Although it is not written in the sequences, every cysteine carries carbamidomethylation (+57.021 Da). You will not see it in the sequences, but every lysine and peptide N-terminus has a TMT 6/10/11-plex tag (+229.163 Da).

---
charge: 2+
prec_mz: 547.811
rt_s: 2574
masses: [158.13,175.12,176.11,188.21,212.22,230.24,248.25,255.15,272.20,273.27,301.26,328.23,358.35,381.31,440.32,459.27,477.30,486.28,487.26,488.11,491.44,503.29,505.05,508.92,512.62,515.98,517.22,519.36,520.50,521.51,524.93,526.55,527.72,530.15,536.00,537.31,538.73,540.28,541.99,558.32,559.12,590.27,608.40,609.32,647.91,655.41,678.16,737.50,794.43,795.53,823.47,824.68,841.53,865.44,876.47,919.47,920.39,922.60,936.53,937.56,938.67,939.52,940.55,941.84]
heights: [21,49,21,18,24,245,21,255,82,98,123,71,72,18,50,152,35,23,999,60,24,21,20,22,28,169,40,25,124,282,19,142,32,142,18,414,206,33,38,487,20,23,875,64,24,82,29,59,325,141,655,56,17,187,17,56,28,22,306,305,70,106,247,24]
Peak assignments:
- y1 +R, 175.12
- y2 +P, 272.20
- y4 +PA, 440.32
- y5 +P, 537.31
- y6 +A, 608.40
- y7 +E, 737.50
- y8 +G, 794.43
- b1 +A, 301.26
- b2 +G, 358.35
- b3 +E, 487.26
- b4 +A, 558.32
- b5 +P, 655.41
- b7 +PA, 823.47
- y1-17, 158.13
- y2-17, 255.15
- y5-18, 519.36
- b4-18, 540.28
- a1, 273.27
- a3, 459.27
- p-18^2+, 538.73
- b3 13C, 488.11
- b4 13C, 559.12
- y6 13C, 609.32
- y8 13C, 795.53
Matches:
1) AGEAPPAPR [firm]
Chemical formula: C45[13C]4H80N13[15N]O14; Theoretical neutral mass: 1093.6083 Da; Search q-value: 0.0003; Source protein: Adhesin domain-containing protein (PAPYR_3723, A0ABQ8UMH5); Protein positions: 286-294; Species: Paratrimastix pyriformis; Neutral mass: 1093.607 Da; Order taken from the database: P6-A7

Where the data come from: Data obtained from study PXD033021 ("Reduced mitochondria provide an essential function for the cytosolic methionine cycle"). Organism(s): Paratrimastix pyriformis. The sample: material: cells; tmt channels: differential centrifugation subcellular fractions (LOPIT). The protease used was trypsin. Peptides were fragmented with CID and the spectra were recorded on Orbitrap Fusion. Fragments were measured at unit resolution, so match them within 0.5 m/z.